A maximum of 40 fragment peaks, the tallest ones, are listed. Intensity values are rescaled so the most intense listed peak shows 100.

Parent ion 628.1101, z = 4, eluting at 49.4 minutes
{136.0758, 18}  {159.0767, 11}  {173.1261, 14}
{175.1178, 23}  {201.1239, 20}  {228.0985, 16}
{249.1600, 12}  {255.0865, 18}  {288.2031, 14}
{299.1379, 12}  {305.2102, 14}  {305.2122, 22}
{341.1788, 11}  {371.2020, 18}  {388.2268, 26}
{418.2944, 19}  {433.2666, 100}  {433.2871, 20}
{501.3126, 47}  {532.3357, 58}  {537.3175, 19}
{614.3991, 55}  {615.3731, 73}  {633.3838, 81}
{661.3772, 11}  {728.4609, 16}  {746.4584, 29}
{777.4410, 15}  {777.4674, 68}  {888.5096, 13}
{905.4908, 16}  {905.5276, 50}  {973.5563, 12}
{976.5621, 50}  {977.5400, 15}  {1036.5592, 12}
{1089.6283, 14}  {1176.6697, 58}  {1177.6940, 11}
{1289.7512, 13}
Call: [iTRAQ8plex]-QVTITGSAASISLAQYLINVR, 99%
Mass error: -4.2 ppm
Share of listed intensity explained: 78%
Bonds covered: 14 of 20
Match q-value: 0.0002
Protein match: Poly(rC)-binding protein 2 (Pcbp2, Q61990)
Organism: Mus musculus
Measured neutral mass: 2508.411 Da
Identified fragments:
{136.0758, 18}[Y immonium]  {159.0767, 11}[int. TG]  {173.1261, 14}[int. VT-CO]
{175.1178, 23}[y1]  {201.1239, 20}[int. VT]  {228.0985, 16}[unassigned]
{249.1600, 12}[unassigned]  {255.0865, 18}[unassigned]  {288.2031, 14}[unassigned]
{299.1379, 12}[unassigned]  {305.2102, 14}[whole tag]  {305.2122, 22}[unassigned]
{341.1788, 11}[unassigned]  {371.2020, 18}[y3-NH3]  {388.2268, 26}[y3]
{418.2944, 19}[unassigned]  {433.2666, 100}[b1]  {433.2871, 20}[unassigned]
{501.3126, 47}[y4]  {532.3357, 58}[b2]  {537.3175, 19}[unassigned]
{614.3991, 55}[y5]  {615.3731, 73}[b3-H2O]  {633.3838, 81}[b3]
{661.3772, 11}[unassigned]  {728.4609, 16}[b4-H2O]  {746.4584, 29}[b4]
{777.4410, 15}[unassigned]  {777.4674, 68}[y6]  {888.5096, 13}[y7-NH3]
{905.4908, 16}[unassigned]  {905.5276, 50}[y7]  {973.5563, 12}[b7-H2O]
{976.5621, 50}[y8]  {977.5400, 15}[unassigned]  {1036.5592, 12}[unassigned]
{1089.6283, 14}[y9]  {1176.6697, 58}[y10]  {1177.6940, 11}[unassigned]
{1289.7512, 13}[y11]

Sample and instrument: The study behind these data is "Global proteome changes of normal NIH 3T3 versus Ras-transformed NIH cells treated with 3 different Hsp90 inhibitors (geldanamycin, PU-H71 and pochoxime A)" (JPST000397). Sample source (organism): Mus musculus. Cleaved with trypsin. What were the spectra measured on? TripleTOF 5600.